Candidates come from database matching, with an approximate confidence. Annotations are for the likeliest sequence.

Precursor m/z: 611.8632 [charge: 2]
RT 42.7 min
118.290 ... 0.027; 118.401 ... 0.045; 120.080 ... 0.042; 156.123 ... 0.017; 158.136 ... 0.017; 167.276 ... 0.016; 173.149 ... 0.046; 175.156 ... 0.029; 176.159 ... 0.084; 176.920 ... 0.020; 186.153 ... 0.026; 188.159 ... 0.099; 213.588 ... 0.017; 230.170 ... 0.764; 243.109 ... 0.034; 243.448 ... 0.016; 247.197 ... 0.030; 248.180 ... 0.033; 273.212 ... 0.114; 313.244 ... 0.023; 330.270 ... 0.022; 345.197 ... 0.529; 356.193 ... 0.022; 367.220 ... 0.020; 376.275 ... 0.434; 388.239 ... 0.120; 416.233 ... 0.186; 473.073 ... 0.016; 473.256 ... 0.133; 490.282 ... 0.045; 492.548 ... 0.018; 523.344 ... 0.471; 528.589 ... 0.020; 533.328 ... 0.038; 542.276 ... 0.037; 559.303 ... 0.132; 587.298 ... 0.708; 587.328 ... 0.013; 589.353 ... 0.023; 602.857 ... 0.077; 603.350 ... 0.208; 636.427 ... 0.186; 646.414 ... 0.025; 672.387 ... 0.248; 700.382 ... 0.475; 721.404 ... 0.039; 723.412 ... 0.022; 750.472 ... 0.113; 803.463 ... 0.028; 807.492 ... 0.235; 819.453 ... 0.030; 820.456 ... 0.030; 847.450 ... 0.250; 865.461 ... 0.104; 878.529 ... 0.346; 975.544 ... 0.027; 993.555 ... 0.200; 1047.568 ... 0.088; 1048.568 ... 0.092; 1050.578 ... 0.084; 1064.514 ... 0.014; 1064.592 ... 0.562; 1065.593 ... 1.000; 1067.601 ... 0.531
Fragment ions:
230.170 cleaved tag
587.298 b4
345.197 b1
700.382 b5
523.344 y2
376.275 y1
878.529 y6
847.450 b6
672.387 a5
603.350 precursor-NH3(2+)
636.427 y3
473.256 b2
559.303 a4
750.472 y5
602.857 precursor-H2O(2+)
120.080 imm(F)
243.109 int. QGG
820.456 a6 M+1
819.453 a6
356.193 int. QGGL
Proposed peptides:
- (tmt)-DQGGLFK(tmt)	50%
- (tmt)-QDGGLFK(tmt)	20%
Neutral mass: 1221.712 Da

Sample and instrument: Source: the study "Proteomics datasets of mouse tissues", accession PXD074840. The sample under study is from Mus musculus. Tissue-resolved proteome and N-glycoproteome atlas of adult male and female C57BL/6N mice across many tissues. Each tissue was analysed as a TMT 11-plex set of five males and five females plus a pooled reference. Experimental condition: strain: C57BL/6N; sex: male and female mixed in TMT set. For digestion, trypsin was used. Acquisition: HCD on Orbitrap Exploris 240.